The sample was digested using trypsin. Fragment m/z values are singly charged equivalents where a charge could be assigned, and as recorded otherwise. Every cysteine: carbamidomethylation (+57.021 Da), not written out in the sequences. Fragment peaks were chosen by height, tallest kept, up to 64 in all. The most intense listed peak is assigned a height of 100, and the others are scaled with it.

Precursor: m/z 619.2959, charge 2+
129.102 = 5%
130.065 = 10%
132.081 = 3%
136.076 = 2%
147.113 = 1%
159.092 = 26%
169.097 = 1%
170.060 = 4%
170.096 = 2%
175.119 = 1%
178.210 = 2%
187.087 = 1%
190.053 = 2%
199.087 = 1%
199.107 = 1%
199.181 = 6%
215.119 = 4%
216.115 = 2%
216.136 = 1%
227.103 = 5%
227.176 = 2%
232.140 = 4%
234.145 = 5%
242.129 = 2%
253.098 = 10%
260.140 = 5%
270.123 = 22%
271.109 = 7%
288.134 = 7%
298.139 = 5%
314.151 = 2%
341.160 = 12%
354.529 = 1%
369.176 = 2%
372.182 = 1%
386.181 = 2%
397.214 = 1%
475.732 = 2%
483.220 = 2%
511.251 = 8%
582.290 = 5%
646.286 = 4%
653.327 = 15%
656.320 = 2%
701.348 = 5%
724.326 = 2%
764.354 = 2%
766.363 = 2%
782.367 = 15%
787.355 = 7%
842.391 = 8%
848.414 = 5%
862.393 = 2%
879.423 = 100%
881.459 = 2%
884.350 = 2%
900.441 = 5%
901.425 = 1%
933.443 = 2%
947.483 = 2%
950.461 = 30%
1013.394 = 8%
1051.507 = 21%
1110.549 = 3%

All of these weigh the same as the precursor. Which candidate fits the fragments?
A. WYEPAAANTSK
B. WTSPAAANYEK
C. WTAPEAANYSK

The answer is C. b and y ions matched in the spectrum: 3 for A, 6 for B and 12 for C.

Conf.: very strong, 99%
Marked peaks: y1-H2O (129.10); imm(Y) (136.08); y1 (147.11); imm(W) (159.09); int AP (169.10); int PE-CO (199.11); y2-H2O (216.14); int PE (227.10); y2 (234.15); a2 (260.14); b2-H2O (270.12); b2 (288.13); int APE (298.14); b3-H2O (341.16); int APEA (369.18); y3 (397.21); y9²⁺ (475.73); int PEAAN (483.22); y4 (511.25); y5 (582.29); int PEAANY (646.29); y6 (653.33); y7-H2O (764.35); y7 (782.37); y8-NH3 (862.39); y8 (879.42); y9-NH3 (933.44); y9 (950.46); y10 (1051.51)